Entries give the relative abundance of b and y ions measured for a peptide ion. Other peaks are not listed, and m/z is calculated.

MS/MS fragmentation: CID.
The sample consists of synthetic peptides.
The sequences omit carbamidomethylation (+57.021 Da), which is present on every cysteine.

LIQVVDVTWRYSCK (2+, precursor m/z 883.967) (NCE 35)
307.14	6% (y2)
355.23	38% (b3)
394.18	6% (y3)
454.30	27% (b4)
500.74	2% (y7(2+))
550.27	3% (y8(2+))
553.37	13% (b5)
557.24	21% (y4)
605.85	5% (b10(2+))
607.78	4% (y9(2+))
657.32	12% (y10(2+))
668.40	26% (b6)
687.38	2% (b11(2+))
706.85	14% (y11(2+))
713.34	35% (y5)
730.90	3% (b12(2+))
767.47	11% (b7)
770.88	100% (y12(2+))
810.91	8% (b13(2+))
827.42	28% (y13(2+))
868.51	16% (b8)
899.42	37% (y6)
1000.47	73% (y7)
1054.59	3% (b9)
1099.54	99% (y8)
1210.69	30% (b10)
1214.56	94% (y9)
1313.63	75% (y10)
1373.76	14% (b11)
1412.70	32% (y11)
1460.79	21% (b12)
1540.76	7% (y12)
1620.82	7% (b13)

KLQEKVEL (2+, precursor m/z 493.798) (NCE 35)
242.19	11% (b2)
261.14	6% (y2)
314.19	1% (b5(2+))
360.21	6% (y3)
363.73	8% (b6(2+))
370.24	20% (b3)
373.21	1% (y6(2+))
428.25	100% (b7(2+))
429.75	4% (y7(2+))
488.31	5% (y4)
499.29	13% (b4)
617.35	18% (y5)
627.38	25% (b5)
726.45	42% (b6)
745.41	32% (y6)
855.49	9% (b7)
858.49	46% (y7)

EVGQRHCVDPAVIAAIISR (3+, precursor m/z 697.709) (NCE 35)
244.66	1% (y4(2+))
262.15	1% (y2)
354.18	1% (b6(2+))
375.24	4% (y3)
434.20	3% (b7(2+))
483.73	5% (b8(2+))
488.32	9% (y4)
505.82	14% (y10(2+))
541.25	100% (b9(2+))
559.36	19% (y5)
563.33	2% (y11(2+))
570.30	4% (b5)
589.77	5% (b10(2+))
612.87	1% (y12(2+))
625.29	20% (b11(2+))
630.39	28% (y6)
674.82	47% (b12(2+))
707.36	5% (b6)
731.37	18% (b13(2+))
743.48	34% (y7)
761.41	3% (y14(2+))
766.89	16% (b14(2+))
802.40	14% (b15(2+))
839.46	3% (y15(2+))
842.55	16% (y8)
858.95	6% (b16(2+))
867.39	3% (b7)
903.49	2% (y16(2+))
913.58	6% (y9)
915.49	8% (b17(2+))
932.00	32% (y17(2+))
959.00	3% (b18(2+))
966.46	3% (b8)
981.54	3% (y18(2+))
1010.64	77% (y10)
1081.48	17% (b9)
1125.66	7% (y11)
1224.73	1% (y12)

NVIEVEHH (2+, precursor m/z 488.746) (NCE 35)
156.08	3% (y1)
214.12	30% (b2)
293.14	3% (y2)
327.20	18% (b3)
382.19	20% (y6(2+))
422.18	9% (y3)
431.72	6% (y7(2+))
456.25	8% (b4)
521.25	17% (y4)
555.31	3% (b5)
650.29	43% (y5)
684.36	1% (b6)
763.37	100% (y6)
821.42	5% (b7)

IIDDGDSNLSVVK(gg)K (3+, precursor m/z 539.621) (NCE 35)
227.18	12% (b2)
294.20	1% (y4(2+))
337.71	3% (y5(2+))
342.20	2% (b3)
389.25	4% (y2)
394.26	2% (y6(2+))
457.23	1% (b4)
488.32	17% (y3)
494.79	3% (y8(2+))
580.82	3% (y10(2+))
587.39	10% (y4)
629.28	3% (b6)
638.33	7% (y11(2+))
674.42	18% (y5)
695.84	100% (y12(2+))
735.88	1% (b13(2+))
752.39	11% (y13(2+))
787.50	2% (y6)
830.35	10% (b8)
943.44	2% (b9)

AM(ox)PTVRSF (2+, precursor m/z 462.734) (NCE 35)
166.09	2% (y1)
219.08	32% (b2)
253.12	1% (y2)
353.70	10% (y6(2+))
380.19	3% (b7(2+))
409.22	2% (y3)
417.18	1% (b4)
427.22	2% (y7(2+))
508.29	2% (y4)
706.39	100% (y6)
759.38	1% (b7)

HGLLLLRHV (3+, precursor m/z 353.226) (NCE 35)
118.09	6% (y1)
195.09	3% (b2)
255.15	3% (y2)
262.67	10% (y4(2+))
308.17	15% (b3)
319.21	8% (y5(2+))
324.22	1% (b6(2+))
375.75	3% (y6(2+))
402.27	10% (b7(2+))
411.25	18% (y3)
421.26	30% (b4)
432.29	4% (y7(2+))
460.81	23% (y8(2+))
470.80	100% (b8(2+))
524.33	27% (y4)
534.34	12% (b5)
637.41	5% (y5)
803.53	3% (b7)

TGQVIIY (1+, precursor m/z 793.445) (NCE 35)
287.14	7% (b3)
386.20	12% (b4)
499.29	50% (b5)
507.32	2% (y4)
612.37	100% (b6)

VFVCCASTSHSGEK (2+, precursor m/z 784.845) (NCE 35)
247.14	4% (b2)
276.16	2% (y2)
333.18	4% (y3)
346.21	9% (b3)
373.18	2% (y7(2+))
416.69	11% (y8(2+))
420.21	17% (y4)
452.21	4% (y9(2+))
506.24	9% (b4)
532.23	4% (y10(2+))
557.27	17% (y5)
575.24	4% (b10(2+))
612.24	30% (y11(2+))
618.76	2% (b11(2+))
644.30	28% (y6)
647.27	4% (b12(2+))
661.78	100% (y12(2+))
666.27	4% (b5)
711.79	17% (b13(2+))
735.31	19% (y13(2+))
737.31	19% (b6)
745.35	28% (y7)
832.38	45% (y8)
903.42	38% (y9)
1063.45	34% (y10)
1149.48	9% (b10)
1223.48	40% (y11)
1236.51	6% (b11)
1293.54	6% (b12)
1322.55	21% (y12)
1422.58	11% (b13)

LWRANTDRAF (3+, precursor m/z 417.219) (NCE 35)
166.09	2% (y1)
228.64	1% (b3(2+))
300.17	5% (b2)
305.15	2% (y5(2+))
321.18	2% (b5(2+))
362.17	3% (y6(2+))
393.22	3% (y3)
397.69	1% (y7(2+))
475.74	47% (y8(2+))
508.25	6% (y4)
527.31	1% (b4)
542.79	4% (b9(2+))
568.78	100% (y9(2+))
609.30	5% (y5)
641.35	2% (b5)

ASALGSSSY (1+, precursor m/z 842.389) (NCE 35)
269.11	5% (y2)
343.20	5% (b4)
356.15	5% (y3)
400.22	16% (b5)
443.18	8% (y4)
487.25	27% (b6)
500.20	37% (y5)
574.28	34% (b7)
613.28	100% (y6)
661.32	63% (b8)
684.32	50% (y7)
771.35	3% (y8)

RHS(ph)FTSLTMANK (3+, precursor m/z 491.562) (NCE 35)
147.11	4% (y1)
231.09	3% (b3(2+))
232.12	3% (y4(2+))
261.16	6% (y2)
282.64	13% (y5(2+))
294.17	20% (b2)
304.62	3% (b4(2+))
332.19	25% (y3)
339.19	10% (y6(2+))
355.14	22% (b5(2+))
382.70	8% (y7(2+))
398.66	12% (b6(2+))
433.23	16% (y8(2+))
455.20	13% (b7(2+))
461.17	5% (b3)
463.23	67% (y4)
505.73	8% (b8(2+))
506.76	4% (y9(2+))
564.28	100% (y5)
571.25	6% (b9(2+))
590.26	2% (y10(2+))
606.77	8% (b10(2+))
608.23	5% (b4)
658.79	3% (y11(2+))
663.79	12% (b11(2+))
677.37	28% (y6)
709.28	6% (b5)
764.40	35% (y7)
796.31	3% (b6)
865.44	4% (y8)
909.40	2% (b7)

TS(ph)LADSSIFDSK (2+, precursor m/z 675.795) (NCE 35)
234.14	32% (y2)
269.05	15% (b2)
348.68	5% (y6(2+))
349.17	34% (y3)
382.14	18% (b3)
392.20	7% (y7(2+))
449.71	5% (y8(2+))
453.17	27% (b4)
485.23	15% (y9(2+))
496.24	100% (y4)
541.77	9% (y10(2+))
568.20	63% (b5)
609.32	56% (y5)
625.27	12% (y11(2+))
655.23	44% (b6)
696.36	49% (y6)
742.27	5% (b7)
783.39	98% (y7)
855.35	8% (b8)
898.42	100% (y8)
969.45	64% (y9)
1002.42	3% (b9)
1082.54	13% (y10)
1117.44	30% (b10)
1204.48	9% (b11)
1249.53	3% (y11)